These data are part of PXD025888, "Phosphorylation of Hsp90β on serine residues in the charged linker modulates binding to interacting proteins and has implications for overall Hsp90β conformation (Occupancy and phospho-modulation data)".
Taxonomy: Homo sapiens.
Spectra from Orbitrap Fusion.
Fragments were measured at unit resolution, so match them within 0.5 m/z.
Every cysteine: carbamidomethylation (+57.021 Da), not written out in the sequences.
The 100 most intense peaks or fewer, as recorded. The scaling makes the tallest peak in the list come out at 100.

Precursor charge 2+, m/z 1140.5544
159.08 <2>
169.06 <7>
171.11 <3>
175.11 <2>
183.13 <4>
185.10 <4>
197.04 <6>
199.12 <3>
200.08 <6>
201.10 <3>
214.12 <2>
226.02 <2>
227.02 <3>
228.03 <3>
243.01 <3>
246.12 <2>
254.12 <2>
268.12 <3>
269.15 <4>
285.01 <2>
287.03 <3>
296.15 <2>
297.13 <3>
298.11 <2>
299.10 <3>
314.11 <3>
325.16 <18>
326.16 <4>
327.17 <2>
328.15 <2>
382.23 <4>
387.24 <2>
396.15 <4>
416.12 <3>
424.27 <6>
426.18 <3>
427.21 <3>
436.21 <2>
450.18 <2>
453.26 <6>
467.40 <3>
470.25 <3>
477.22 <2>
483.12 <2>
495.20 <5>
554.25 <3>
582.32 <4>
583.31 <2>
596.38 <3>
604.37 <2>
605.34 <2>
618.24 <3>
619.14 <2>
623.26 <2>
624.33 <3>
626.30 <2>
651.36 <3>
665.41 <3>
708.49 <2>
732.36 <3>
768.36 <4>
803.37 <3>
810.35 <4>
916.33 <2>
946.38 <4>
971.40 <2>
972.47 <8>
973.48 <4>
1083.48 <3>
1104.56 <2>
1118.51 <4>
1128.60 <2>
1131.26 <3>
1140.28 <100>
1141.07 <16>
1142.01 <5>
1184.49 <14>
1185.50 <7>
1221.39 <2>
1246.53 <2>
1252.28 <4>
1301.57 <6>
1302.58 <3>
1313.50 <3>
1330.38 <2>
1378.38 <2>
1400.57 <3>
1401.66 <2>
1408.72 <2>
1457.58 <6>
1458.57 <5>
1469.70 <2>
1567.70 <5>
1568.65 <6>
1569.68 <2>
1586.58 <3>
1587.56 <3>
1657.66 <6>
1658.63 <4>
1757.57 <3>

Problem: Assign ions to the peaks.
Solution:
159.08: Imm-W
183.13: b2-17
200.08: b2
297.13: b3
382.23: y4
396.15: b4
436.21: y5-17
453.26: y5
582.32: y6
605.34: b6-18
623.26: b6
768.36: y7
972.47: y9
973.48: y9 isotope
1184.49: y11
1185.50: y11 isotope
1313.50: y12
1400.57: y13
1401.66: y13 isotope
1457.58: y14
1458.57: y14 isotope
1568.65: y15-18
1586.58: y15
1587.56: y15 isotope
1657.66: y16
1658.63: y16 isotope

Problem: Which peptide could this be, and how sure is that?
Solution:
1) AQPVQVAEGSEPDGFWEALGGK[Label:13C(6)15N(2)]	almost certain